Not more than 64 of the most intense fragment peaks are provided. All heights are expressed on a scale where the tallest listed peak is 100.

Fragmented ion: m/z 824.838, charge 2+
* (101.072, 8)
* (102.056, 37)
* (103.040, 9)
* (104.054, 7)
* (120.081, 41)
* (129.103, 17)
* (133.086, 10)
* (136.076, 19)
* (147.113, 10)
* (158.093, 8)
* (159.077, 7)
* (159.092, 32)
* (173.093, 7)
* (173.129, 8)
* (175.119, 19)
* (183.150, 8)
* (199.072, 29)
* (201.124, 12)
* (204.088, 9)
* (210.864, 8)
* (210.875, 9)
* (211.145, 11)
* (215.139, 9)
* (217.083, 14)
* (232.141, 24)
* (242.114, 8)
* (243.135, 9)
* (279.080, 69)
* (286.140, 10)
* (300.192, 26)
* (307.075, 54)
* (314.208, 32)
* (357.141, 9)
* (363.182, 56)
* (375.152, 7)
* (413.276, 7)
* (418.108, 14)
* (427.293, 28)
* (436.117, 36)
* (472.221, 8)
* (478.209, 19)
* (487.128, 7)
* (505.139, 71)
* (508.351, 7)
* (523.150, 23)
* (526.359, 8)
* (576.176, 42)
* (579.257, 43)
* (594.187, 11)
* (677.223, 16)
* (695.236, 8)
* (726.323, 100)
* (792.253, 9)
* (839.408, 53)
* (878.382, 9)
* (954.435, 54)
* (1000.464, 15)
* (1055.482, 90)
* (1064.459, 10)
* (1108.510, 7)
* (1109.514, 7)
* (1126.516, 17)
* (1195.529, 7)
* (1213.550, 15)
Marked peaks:
- 175.119: y1 +R
- 232.141: y2 +G
- 363.182: y3 +M
- 478.209: y4 +D
- 579.257: y5 +T
- 726.323: y6 +F
- 839.408: y7 +I
- 954.435: y8 +D
- 1055.482: y9 +T
- 1126.516: y10 +A
- 1213.550: y11 +S
- 307.075: b2 +C[Pyro-carbamidomethyl]Y
- 436.117: b3 +E
- 523.150: b4 +S
- 594.187: b5 +A
- 695.236: b6 +T
- 158.093: y1-17
- 1108.510: y10-18
- 418.108: b3-18
- 505.139: b4-18
- 576.176: b5-18
- 677.223: b6-18
- 792.253: b7-18
- 279.080: a2
- 159.077: internal-SA
- 173.093: internal-AT
- 199.072: internal-ES-18
- 217.083: internal-ES
- 375.152: internal-SATD
- 102.056: Imm-E
- 104.054: Imm-M
- 120.081: Imm-F
- 136.076: Imm-Y
- 1109.514: y10-18 isotope
Top candidate: C[Pyro-carbamidomethyl]YESATDIFTDMGR
Conf.: 75%
Neutral mass: 1647.661 Da

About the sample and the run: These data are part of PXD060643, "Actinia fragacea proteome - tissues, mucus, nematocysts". This sample is of Actinia fragacea origin. Conditions of this sample: extract: SDT buffer protein extract, trypsin digest. The sample was digested using trypsin. Setup: Q Exactive HF, HCD.